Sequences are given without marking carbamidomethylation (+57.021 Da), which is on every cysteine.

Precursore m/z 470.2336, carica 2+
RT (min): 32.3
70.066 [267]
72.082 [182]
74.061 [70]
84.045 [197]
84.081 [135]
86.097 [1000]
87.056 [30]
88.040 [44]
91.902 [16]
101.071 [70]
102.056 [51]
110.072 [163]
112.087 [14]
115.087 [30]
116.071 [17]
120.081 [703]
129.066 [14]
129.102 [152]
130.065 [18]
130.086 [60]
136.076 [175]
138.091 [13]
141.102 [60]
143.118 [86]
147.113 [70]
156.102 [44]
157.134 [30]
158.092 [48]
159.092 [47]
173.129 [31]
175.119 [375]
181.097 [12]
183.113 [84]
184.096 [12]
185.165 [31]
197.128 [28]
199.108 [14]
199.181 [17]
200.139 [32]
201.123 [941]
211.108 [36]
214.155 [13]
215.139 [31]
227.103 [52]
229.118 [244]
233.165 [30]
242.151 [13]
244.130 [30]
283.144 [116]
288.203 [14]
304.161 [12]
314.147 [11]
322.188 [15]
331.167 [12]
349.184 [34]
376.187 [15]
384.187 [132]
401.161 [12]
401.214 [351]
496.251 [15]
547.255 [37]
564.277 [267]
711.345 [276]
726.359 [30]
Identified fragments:
P immonium 70.07
E-H2O immonium 84.05
L/I immonium 86.10
a1 88.04
E immonium 102.06
R-NH3 immonium 112.09
F immonium 120.08
Y immonium 136.08
y1-NH3 158.09
y1 175.12
int(PE-CO) 199.11
a2 201.12
b2-H2O 211.11
int(PE) 227.10
b2 229.12
y2 304.16
b3 376.19
y3-NH3 384.19
y3 401.21
y4-NH3 547.26
y4 564.28
y5 711.35
Assignment: DLFYPER
Confidence in the match: near certain
Modified residues: none; Formula: C44H62N10O13; Error: +3.0 ppm; Bonds covered: 5 of 6; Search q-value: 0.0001; From protein: U3 small nucleolar RNA-associated protein 25 homolog (UTP25, Q68CQ4)

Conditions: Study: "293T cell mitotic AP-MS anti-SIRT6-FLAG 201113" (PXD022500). The biological source of the sample is Homo sapiens. The sample: strain: HEK293T; material: cells; treatment: paclitaxel (mitotic arrest); time: mitosis; medium: DMEM with 10% fetal bovine serum; extract: anti-FLAG immunoprecipitation, in-gel digest. Peptides were produced with trypsin as the protease. Precursors were fragmented using HCD; instrument: Q Exactive HF.